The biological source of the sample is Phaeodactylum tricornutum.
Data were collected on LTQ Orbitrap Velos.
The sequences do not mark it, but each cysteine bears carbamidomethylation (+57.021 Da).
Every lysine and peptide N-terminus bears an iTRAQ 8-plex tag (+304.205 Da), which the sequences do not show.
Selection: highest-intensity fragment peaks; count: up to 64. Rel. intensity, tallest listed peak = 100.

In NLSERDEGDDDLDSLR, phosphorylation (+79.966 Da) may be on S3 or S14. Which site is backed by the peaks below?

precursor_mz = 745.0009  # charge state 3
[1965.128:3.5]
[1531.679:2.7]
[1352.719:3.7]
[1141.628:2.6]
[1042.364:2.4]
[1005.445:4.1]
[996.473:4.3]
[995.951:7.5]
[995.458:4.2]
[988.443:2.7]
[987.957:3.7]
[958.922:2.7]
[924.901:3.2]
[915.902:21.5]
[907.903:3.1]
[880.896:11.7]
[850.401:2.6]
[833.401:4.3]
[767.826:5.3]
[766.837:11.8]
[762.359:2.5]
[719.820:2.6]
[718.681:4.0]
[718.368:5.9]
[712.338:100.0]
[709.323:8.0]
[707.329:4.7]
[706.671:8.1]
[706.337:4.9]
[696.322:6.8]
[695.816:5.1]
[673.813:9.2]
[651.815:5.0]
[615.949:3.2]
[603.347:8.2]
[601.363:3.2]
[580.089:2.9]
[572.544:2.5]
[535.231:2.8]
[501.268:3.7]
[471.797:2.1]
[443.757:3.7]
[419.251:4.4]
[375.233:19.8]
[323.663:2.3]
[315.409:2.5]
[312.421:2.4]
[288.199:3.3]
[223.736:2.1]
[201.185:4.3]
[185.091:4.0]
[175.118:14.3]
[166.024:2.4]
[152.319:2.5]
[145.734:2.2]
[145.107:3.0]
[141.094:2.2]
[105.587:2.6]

So it is S3: NLS[Phospho]ERDEGDDDLDSLR. A fit to y3 at 375.233, y5 at 603.347 and y6 at 718.368 is obtained with S3 and not with S14.

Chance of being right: 99%
Annotation: {"175.118": "y1", "288.199": "y2", "375.233": "y3", "419.251": "b1", "443.757": "b5-H3PO4++", "501.268": "b6-H3PO4++", "601.363": "b3-H3PO4", "603.347": "y5", "651.815": "b9-H3PO4++", "709.323": "b10-H3PO4++", "712.338": "precursor-H3PO4+++", "718.368": "y6", "766.837": "b11-H3PO4++", "767.826": "y13++", "833.401": "y7", "880.896": "b13-H3PO4++", "907.903": "y15++", "988.443": "y9-NH3", "1005.445": "y9"}